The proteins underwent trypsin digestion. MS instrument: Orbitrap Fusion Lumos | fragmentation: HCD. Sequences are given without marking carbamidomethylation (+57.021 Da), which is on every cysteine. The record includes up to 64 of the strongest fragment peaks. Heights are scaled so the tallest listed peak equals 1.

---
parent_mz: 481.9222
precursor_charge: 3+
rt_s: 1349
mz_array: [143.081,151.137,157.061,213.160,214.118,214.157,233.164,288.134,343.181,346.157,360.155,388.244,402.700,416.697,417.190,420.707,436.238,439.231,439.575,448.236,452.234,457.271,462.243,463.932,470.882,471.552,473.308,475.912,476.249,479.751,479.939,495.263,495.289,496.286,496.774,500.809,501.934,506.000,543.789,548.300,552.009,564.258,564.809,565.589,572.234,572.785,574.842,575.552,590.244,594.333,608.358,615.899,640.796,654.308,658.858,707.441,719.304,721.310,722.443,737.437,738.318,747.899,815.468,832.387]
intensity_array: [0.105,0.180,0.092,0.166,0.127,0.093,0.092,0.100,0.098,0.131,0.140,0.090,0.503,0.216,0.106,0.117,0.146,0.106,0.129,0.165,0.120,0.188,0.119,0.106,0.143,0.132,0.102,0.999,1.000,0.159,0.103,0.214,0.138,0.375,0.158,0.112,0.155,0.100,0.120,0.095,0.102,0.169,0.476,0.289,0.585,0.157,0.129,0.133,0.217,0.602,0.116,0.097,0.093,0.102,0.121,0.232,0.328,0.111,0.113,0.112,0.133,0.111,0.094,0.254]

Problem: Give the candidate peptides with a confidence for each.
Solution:
- EWHHFLVVNMK[Label:2H(4)]	secure, 99%

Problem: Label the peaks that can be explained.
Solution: 476.249 p-NH3^3+; 475.912 p-H2O^3+; 572.234 b4-H2O; 496.286 y8^2+; 719.304 b5-H2O; 832.387 b6-H2O; 707.441 y6; 590.244 b4; 416.697 b6-H2O^2+; 151.137 y1; 213.160 internal LV; 572.785 b9-H2O^2+; 360.155 b5-H2O^2+; 495.289 y4; 214.118 internal VN; 288.134 a2